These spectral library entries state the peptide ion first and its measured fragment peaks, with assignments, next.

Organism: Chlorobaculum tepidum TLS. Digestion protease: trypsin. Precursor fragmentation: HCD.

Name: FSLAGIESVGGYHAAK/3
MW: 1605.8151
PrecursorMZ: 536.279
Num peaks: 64
183.149 5
185.128 11 int LA
197.128 15
197.266 5
199.072 5 int ES-H2O
199.144 5
201.123 21 y2-NH3
207.113 37 a2
217.082 5 int ES
217.097 9 b2-H2O
233.129 5
233.165 21
235.108 23 b2
239.095 10
242.149 11 int LAG
273.119 5
275.208 9
289.188 12 y3
299.062 100
311.171 5
312.155 6
327.240 5
329.182 9 int SLAG
330.182 17 b3-H2O
348.191 6 b3
359.029 12
369.176 5
371.194 5 int AGIE
401.713 6 y8++
414.271 5
415.037 26
420.188 6
424.256 9
426.247 14 y4
486.214 7
500.746 6 y10-H2O++
501.250 6 y10-H2O++ iso1
503.105 10
503.331 5
509.750 7 y10++
557.246 9
589.305 4 y5
616.428 5
618.356 8
619.362 13
646.329 12 y6
656.317 5
668.832 5
703.354 82 y7
716.322 9
732.444 7
743.352 5
802.423 21 y8
829.407 16
856.972 5
889.455 53 y9
928.473 6
942.495 7
975.984 5
1000.485 14 y10-H2O
1002.577 7
1002.690 7
1018.497 40 y10
1188.602 10 y12
Confidence: almost certain, 99%

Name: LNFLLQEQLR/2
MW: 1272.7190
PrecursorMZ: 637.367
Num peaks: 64
183.113 16
187.108 8
197.129 9
199.180 19 int LL-CO
200.139 8 a2
211.108 17 b2-NH3
215.139 18
216.098 11
225.123 14
226.119 9
227.175 7 int LL
228.134 75 b2
233.165 20 int FL-CO
234.124 13 int NF-CO
240.134 12
242.150 9 int LQ
243.134 5
254.150 10
256.145 6
258.109 7 int QE
261.160 12 int FL
262.119 11 int NF
268.166 8
288.203 8 y2
300.155 11
311.207 6
315.203 14
330.181 18
355.162 6
358.176 8 b3-NH3
363.166 6
367.234 12
375.203 40 b3
376.195 15
395.229 6
416.262 15 y3
443.265 12
488.289 6 b4
545.304 21 y4
573.339 5
599.351 7
604.304 7
655.352 6 y5-H2O
656.336 10 y5-NH3
663.348 6
673.362 56 y5
691.339 6
728.392 8
786.446 100 y6
790.384 25
792.391 10
799.430 36
863.427 32
899.529 57 y7
906.428 7
937.451 30
969.534 19
1030.490 5
1033.532 11
1036.518 9
1046.597 53 y8
1107.557 10
1160.639 9 y9
1171.607 7
Confidence: almost certain, 99%

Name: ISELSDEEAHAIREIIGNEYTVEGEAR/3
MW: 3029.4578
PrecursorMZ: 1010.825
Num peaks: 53
183.113 29 b2-H2O
194.510 7
199.071 9 int SE-H2O
201.123 32 b2
202.412 6
215.139 11
217.081 23 int SE
246.156 32 y2
259.366 7
264.261 7
280.083 6
290.140 7
312.155 42 b3-H2O
330.166 34 b3
343.560 7
360.951 8
361.029 8
432.221 24 y4
660.332 13 y6
734.836 8
761.385 17 y7
790.880 11 b14++
868.436 18 y15++
880.402 9
904.434 8
911.367 9
924.443 22 y8
924.974 15 y16++
960.494 30 y17++
1002.689 10
1002.807 10
1020.518 9 y18-NH3++
1029.024 37 y18++
1053.481 10 y9
1064.542 33 y19++
1120.559 9 y20-NH3++
1129.066 38 y20++
1167.530 9 y10
1176.623 9
1184.578 14 y21-H2O++
1193.585 63 y21++
1210.160 12
1224.552 49 y11
1251.101 60 y22++
1285.605 9 y23-H2O++
1294.617 100 y23++
1337.638 21 y12
1351.154 31 y24++
1406.681 9 y25-H2O++
1415.682 15 y25++
1459.195 36 y26++
1579.776 12 y14
1580.754 10 b14
Confidence: almost certain, 99%

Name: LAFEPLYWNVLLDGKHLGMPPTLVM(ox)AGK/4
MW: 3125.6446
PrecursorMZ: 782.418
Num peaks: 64
183.149 59
185.128 66 b2
186.124 10 y2-H2O
191.117 15
197.129 12
199.108 26
204.134 13 y2
211.144 71
216.097 10
219.113 15
227.102 23
249.123 42
251.149 11
275.171 22 y3
277.119 30
287.175 19
294.182 15
301.129 14
332.197 21 b3
350.150 11
358.208 20 y4-CH4SO
374.208 35 int PLY
416.735 10 y8++
422.206 23 y4
461.242 10 b4
465.259 32 y9++
508.312 11 int PPTLV
521.273 11 y5
531.776 11
624.328 12
657.304 17
674.330 13 int PLYWN
739.354 22
745.425 13
768.463 17 y8-CH4SO
773.399 25 int PLYWNV
822.476 11
832.457 25 y8
852.442 10
859.481 11
865.513 83 y9-CH4SO
890.142 14
891.482 10
916.023 13
929.512 100 y9
947.520 21 y18++
965.523 16
1003.029 12
1036.602 10
1045.560 13 y20-NH3++
1054.069 13 y20++
1064.581 14
1115.117 19 y21-CH4SO++
1117.575 35 y11
1147.114 11 y21++
1147.613 18 y21++ iso1
1167.670 12
1228.643 13 y22++
1230.656 16 y12
1337.781 16
1364.718 11
1365.719 13
1367.714 13 y13
1527.774 12
Confidence: almost certain, 99%

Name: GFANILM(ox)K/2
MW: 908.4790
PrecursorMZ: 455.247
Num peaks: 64
180.102 12
186.087 45
187.144 53
191.118 14
195.076 4
197.129 9
199.108 5
200.139 13
205.097 100 b2
212.139 9
213.123 5
215.139 16
219.113 7
222.656 8
227.102 8
227.176 5
228.134 17
230.150 37 y2-CH4SO
231.113 6
240.134 4
244.100 5
244.166 9
254.150 12
261.127 19
264.098 6
271.176 11
272.160 6
276.136 25 b3
294.148 88 y2
299.172 56 int ANI
308.680 14
321.120 8
338.146 7
339.203 4
341.218 56 int NIL
343.234 34 y3-CH4SO
345.156 12
353.219 5
356.146 10
367.234 8
384.261 5
390.177 4 b4
407.232 70 y3
412.256 19 int ANIL
425.197 13
446.206 4
458.239 11
490.250 5
490.752 5
520.317 21 y4
540.223 12
553.334 7
570.361 33 y5-CH4SO
575.303 6
582.361 10
617.332 7 y5-NH3
624.371 6
634.359 35 y5
639.291 17
641.398 94 y6-CH4SO
695.444 13
705.396 64 y6
809.395 7
815.401 6
Confidence: almost certain, 99%